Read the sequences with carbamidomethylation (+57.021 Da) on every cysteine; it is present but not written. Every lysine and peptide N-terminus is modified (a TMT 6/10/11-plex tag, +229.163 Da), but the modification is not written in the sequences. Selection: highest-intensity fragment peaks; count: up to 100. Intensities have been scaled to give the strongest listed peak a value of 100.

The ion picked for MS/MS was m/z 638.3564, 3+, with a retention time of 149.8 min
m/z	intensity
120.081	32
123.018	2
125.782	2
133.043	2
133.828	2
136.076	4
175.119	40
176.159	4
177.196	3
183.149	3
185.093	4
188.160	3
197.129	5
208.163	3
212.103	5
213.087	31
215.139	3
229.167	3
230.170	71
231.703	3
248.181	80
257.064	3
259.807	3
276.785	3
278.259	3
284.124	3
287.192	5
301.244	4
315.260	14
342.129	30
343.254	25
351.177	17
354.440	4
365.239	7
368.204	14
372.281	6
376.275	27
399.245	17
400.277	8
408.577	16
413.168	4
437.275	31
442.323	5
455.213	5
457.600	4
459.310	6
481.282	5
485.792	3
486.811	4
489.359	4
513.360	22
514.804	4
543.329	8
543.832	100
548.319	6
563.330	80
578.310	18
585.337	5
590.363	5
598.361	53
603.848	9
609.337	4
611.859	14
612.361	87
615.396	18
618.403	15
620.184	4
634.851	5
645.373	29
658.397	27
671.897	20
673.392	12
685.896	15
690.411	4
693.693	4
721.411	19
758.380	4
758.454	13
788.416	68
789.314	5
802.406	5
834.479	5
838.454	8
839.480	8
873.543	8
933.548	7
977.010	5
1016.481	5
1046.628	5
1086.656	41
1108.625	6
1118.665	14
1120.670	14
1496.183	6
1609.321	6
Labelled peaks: y9++ at 563.330, tag ion at 230.170, b5 at 788.416, y1 at 175.119, y5 at 645.373, b3 at 513.360, b8++ at 578.310, internal PNR at 368.204, y6 at 758.454, b4 at 673.392, b2 at 400.277, y9-NH3 at 1108.625, y4 at 548.319, a2 at 372.281, b9++ at 634.851, b1 at 287.192, imm. Y at 136.076, y8++ at 514.804, imm. C(cam) at 133.043
Top hit: GLLCDPNRLPPYLR (confidence 99%)
Molecular formula: C83[13C]4H142N23[15N]O22S
Calculated mass: 1912.0556 Da
Matched intensity: 29%
Cleavages seen: 10 of 13
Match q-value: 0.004
Protein: Melanotransferrin (MELTF, P08582)
Neutral mass: 1912.047 Da
Residues the ladder does not order: N7-R8, P11-L13

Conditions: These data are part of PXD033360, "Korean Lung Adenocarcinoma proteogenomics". The sample under study is from Homo sapiens. Sample conditions: material: lung tissue; clinical group: never-smoker lung adenocarcinoma without EGFR or ALK alteration; extract: tryptic peptides, high-pH reversed-phase fraction, global proteome; fraction: 17. Proteolysis: trypsin. Acquisition details: instrument Q Exactive, fragmentation HCD.